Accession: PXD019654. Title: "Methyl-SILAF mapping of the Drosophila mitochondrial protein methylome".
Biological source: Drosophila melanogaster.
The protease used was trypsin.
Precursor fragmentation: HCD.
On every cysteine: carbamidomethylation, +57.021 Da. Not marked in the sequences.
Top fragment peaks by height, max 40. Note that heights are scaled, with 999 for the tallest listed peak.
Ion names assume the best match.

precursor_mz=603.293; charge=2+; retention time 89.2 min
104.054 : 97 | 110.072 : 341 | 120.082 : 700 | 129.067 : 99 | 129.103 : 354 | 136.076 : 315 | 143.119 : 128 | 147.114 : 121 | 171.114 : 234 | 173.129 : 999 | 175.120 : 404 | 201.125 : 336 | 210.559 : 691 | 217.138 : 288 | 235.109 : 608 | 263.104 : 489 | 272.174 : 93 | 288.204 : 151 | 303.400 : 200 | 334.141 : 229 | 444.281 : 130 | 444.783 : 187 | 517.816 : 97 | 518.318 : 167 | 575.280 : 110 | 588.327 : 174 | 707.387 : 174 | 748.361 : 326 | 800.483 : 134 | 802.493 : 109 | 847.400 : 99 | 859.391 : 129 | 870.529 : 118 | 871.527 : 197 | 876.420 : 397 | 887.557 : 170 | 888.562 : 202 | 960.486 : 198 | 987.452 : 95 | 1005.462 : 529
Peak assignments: 175.120 [y1+], 288.204 [y2+], 588.327 [y4+], 748.361 [y5+], 876.420 [y6+], 1005.462 [y7+], 201.125 [b2+], 859.391 [y6-NH3+], 987.452 [y7-H2O+], 173.129 [a2+]
Candidate sequences:
* SLEQCNWIR [99%]
Monoisotopic mass: 1204.5659 Da
Share of listed intensity explained: 33%
From protein: 2-oxoglutarate dehydrogenase, mitochondrial (Ogdh1, A8JNU6)
Location: 222-230
Taxon: Drosophila melanogaster
Specificity: one end was not made by the enzyme
Residues the ladder does not order: S1-L2, N6-W7